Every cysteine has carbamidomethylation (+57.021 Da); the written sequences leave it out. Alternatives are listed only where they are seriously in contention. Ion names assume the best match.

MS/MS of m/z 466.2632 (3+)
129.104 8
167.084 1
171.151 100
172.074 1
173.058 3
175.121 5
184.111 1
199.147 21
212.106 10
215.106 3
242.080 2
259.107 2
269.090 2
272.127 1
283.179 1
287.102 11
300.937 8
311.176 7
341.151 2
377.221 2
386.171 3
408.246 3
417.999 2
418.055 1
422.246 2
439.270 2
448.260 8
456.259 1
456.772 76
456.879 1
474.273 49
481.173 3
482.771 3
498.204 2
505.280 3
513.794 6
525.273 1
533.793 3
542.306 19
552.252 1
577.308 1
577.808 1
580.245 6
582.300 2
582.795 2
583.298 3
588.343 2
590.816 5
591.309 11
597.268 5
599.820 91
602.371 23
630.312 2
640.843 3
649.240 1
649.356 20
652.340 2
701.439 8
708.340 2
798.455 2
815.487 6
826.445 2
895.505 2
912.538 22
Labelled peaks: 175.121 y1, 377.221 y3, 474.273 y4, 602.371 y5, 701.439 y6, 815.487 y7, 408.246 y7^2+, 912.538 y8, 456.772 y8^2+, 513.794 y9^2+, 542.306 y10^2+, 599.820 y11^2+, 649.356 y12^2+, 199.147 b2, 582.300 b6, 456.259 y4-18, 798.455 y7-17, 895.505 y8-17, 448.260 y8-17^2+, 505.280 y9-17^2+, 533.793 y10-17^2+, 590.816 y11-18^2+, 591.309 y11-17^2+, 640.843 y12-17^2+, 171.151 a2, 172.074 int(GN), 173.058 int(N(+0.98)G), 184.111 int(NP-28), 212.106 int(NP), 215.106 int(VN(+0.98)), 272.127 int(VN(+0.98)G), 287.102 int(N(+0.98)GN), 311.176 int(PNV), 386.171 int(VN(+0.98)GN), 439.270 int(PNVK)
Call: VVN(+0.98)GNPNVKPTTR (prob. 99%)
Molecular formula: C59H101N19O20; Theoretical neutral mass: 1395.7470 Da; Neutral mass: 1395.768 Da; Order not fixed by the main ion series: none

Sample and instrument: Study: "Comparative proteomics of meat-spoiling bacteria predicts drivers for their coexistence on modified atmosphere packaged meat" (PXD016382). Recorded for this sample: material: bacterial cells; medium: meat simulation medium; time: exponential growth phase. The proteins had been digested by trypsin. The spectra come from Q Exactive HF-X, and fragmentation was by HCD.